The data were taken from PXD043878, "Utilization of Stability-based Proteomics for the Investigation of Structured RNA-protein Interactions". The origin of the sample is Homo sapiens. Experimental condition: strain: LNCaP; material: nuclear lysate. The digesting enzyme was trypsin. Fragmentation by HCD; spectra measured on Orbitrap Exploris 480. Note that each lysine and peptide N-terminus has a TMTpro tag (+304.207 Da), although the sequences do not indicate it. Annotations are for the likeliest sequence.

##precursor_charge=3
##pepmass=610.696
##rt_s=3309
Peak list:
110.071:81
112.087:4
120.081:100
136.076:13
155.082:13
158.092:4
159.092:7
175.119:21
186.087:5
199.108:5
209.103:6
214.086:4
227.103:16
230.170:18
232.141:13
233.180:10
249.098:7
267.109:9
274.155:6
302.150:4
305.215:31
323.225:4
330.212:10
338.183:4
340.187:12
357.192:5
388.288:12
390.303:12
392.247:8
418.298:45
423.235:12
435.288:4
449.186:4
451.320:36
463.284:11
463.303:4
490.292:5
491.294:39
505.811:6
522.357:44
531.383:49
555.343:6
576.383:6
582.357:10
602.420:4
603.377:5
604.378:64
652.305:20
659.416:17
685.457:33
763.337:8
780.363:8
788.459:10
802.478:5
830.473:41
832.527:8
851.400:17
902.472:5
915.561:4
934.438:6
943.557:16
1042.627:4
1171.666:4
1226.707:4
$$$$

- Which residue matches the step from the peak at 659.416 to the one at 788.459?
  The two peaks differ by 129.043; this matches glutamate (E), residue mass 129.043.

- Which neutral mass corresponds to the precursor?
  The expression (m/z − 1.00728) × 3 evaluates to 1829.066 Da.

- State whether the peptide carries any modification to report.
  No, none.

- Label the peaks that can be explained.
  451.320 y1+ +K, 522.357 y2+ +A, 659.416 y3+ +H, 330.212 y3++, 788.459 y4+ +E, 1226.707 y8+, 491.294 b1+ +W, 604.378 b2+ +L, 830.473 b4+ +PE, 943.557 b5+ +L, 1042.627 b6+ +V, 1171.666 b7+ +E, 463.303 a1+, 576.383 a2+, 802.478 a4+, 915.561 a5+, 340.187 LPE internal, 110.071 imm. H, 159.092 imm. W, 305.215 tag ion

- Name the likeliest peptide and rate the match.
  WLPELVEHAK 99%